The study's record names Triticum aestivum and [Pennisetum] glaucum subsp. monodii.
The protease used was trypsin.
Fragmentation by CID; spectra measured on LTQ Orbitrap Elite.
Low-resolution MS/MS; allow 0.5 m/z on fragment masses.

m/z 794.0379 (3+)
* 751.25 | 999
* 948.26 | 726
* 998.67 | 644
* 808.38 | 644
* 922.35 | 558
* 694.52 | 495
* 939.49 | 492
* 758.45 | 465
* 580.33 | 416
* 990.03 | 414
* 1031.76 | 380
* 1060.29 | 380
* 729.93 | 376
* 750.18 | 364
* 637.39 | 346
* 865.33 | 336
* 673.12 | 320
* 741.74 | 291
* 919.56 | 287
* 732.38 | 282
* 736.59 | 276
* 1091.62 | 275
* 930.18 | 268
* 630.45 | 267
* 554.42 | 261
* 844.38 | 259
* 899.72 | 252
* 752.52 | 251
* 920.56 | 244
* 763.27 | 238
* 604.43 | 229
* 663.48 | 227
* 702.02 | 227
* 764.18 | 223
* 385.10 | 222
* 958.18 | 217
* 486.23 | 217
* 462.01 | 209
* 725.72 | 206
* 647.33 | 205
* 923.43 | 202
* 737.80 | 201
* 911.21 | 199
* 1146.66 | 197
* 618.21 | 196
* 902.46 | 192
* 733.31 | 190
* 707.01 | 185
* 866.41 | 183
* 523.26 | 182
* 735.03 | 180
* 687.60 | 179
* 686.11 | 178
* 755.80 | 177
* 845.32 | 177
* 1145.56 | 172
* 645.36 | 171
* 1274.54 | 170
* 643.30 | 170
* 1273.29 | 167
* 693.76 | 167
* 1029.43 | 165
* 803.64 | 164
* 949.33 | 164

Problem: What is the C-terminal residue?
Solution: Arginine, R.

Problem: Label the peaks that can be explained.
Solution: 751.25 [y9], 948.26 [y23 2+], 998.67 [y24 2+], 808.38 [y10], 922.35 [y12], 694.52 [b15 2+ or y8], 758.45 [b17 2+], 580.33 [y6], 1031.76 [b25 2+], 1060.29 [b26 2+], 729.93 [b16 2+], 637.39 [y7], 865.33 [y11], 741.74 [y18 2+], 919.56 [y22 2+], 554.42 [y15 2+], 844.38 [b20 2+], 385.10 [b4], 958.18 [b24 2+], 486.23 [b5], 462.01 [y12 2+], 923.43 [y12 isotope], 618.21 [y16 2+], 866.41 [y11 isotope], 523.26 [y5], 1145.56 [b12]

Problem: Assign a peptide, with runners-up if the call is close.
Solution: AVDVTGPDGSFVQGGAGGGGGGGGFGSR (prob. 0.99)